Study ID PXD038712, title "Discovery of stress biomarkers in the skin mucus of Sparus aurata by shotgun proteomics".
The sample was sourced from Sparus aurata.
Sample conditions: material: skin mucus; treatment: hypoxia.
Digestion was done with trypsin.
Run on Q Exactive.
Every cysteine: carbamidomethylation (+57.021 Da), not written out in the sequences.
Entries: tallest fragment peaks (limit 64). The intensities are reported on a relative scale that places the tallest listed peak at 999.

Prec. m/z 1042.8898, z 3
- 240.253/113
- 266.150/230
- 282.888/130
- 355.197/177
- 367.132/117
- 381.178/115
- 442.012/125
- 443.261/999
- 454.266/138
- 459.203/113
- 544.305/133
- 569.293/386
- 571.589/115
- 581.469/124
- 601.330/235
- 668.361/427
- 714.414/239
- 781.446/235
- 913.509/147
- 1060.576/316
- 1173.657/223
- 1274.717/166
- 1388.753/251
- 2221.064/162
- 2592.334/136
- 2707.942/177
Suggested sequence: VDPSVAVLCDIQNTLINTLFAQLGTPAQK
Estimated probability: 90%
Theoretical neutral mass: 3125.6431 Da | Mass error: +1.4 ppm | Matched intensity: 73% | Cleavages seen: 12 of 28 | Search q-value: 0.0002 | From protein: Short/branched chain specific acyl-CoA dehydrogenase, mitochondrial (ACADSB, A0A671Y0M4) | Protein's organism: Sparus aurata | Residues the ladder does not order: V1-A6, C9-I16, A21-Q22, P26-K29
Peak identities:
y4+	443.261
b7+	668.361
b6+	569.293
y10+	1060.576
y13+	1388.753
y7+	714.414
y6+	601.330
b8+	781.446
y11+	1173.657
int. PSVA	355.197
y12+	1274.717
y9+	913.509
int. PSVAV	454.266
y5+	544.305
b4-H2O+	381.178